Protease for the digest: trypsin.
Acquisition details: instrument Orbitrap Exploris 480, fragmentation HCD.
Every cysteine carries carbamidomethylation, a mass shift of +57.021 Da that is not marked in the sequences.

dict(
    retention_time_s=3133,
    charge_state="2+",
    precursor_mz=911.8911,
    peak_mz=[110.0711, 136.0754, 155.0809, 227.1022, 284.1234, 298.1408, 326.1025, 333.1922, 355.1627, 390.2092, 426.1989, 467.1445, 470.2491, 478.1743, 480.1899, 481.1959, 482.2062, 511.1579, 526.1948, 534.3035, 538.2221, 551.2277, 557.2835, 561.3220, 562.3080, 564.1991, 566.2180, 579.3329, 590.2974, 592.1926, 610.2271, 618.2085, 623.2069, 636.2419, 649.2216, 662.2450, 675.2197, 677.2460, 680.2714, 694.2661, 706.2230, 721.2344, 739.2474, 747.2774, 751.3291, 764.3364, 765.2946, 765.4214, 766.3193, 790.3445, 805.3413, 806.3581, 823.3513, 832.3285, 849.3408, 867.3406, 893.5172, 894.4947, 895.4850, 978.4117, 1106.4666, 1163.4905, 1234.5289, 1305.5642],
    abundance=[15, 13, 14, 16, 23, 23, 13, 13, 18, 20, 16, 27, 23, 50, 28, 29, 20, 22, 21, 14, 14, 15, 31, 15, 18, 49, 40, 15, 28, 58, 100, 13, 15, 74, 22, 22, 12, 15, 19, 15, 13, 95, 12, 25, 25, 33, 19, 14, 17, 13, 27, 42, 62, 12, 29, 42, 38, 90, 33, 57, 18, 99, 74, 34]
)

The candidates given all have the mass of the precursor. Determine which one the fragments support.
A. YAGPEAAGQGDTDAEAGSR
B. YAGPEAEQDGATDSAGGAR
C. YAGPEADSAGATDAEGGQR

A, which is YAGPEAAGQGDTDAEAGSR. b and y ions matched to peaks: 7 for A, 3 for B and 3 for C.

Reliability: very high, 99%
Peak labels:
390.2092 y(4)+
806.3581 y(8)+
978.4117 y(10)+
1106.4666 y(11)+
1163.4905 y(12)+
1234.5289 y(13)+
1305.5642 y(14)+
481.1959 y(10)-NH3++
284.1234 internal GPE
298.1408 internal PEA
355.1627 internal AGPE
426.1989 internal PEAAG
136.0754 imm(Y)